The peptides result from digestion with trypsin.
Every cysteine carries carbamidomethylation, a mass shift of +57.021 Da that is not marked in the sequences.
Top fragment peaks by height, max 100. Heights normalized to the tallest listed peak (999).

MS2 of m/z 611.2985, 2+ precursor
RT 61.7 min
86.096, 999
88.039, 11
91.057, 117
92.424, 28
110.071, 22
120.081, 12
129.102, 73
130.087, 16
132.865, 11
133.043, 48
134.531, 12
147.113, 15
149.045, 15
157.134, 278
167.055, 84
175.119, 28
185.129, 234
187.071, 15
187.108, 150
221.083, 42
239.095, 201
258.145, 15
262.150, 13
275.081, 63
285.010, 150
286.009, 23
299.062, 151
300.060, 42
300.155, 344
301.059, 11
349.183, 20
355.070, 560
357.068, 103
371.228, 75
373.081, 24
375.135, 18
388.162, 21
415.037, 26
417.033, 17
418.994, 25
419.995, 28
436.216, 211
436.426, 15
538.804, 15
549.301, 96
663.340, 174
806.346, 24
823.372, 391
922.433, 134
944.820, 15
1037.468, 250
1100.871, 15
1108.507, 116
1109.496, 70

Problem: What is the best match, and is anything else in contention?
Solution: IADVCNISSSR [99%]

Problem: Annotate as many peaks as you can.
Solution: 175.119 is y1; 262.150 is y2; 349.183 is y3; 436.216 is y4; 549.301 is y5; 663.340 is y6; 823.372 is y7; 922.433 is y8; 1037.468 is y9; 1108.507 is y10; 185.129 is b2; 300.155 is b3; 806.346 is y7-NH3; 157.134 is a2; 187.071 is int AD; 275.081 is int CN; 375.135 is int DVC; 388.162 is int CNI; 86.096 is Imm-L/I; 88.039 is Imm-D; 133.043 is Imm-C(cam)

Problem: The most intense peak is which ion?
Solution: You are looking at Imm-L/I at m/z 86.096, which corresponds to the immonium ion of leucine or isoleucine.

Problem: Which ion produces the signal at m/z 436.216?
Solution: That peak, m/z 436.216, is y4: the last 4 residues (SSSR), charge 1+.

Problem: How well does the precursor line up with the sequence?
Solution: Taking 611.2982 as the calculated m/z, the error equals +0.4 ppm.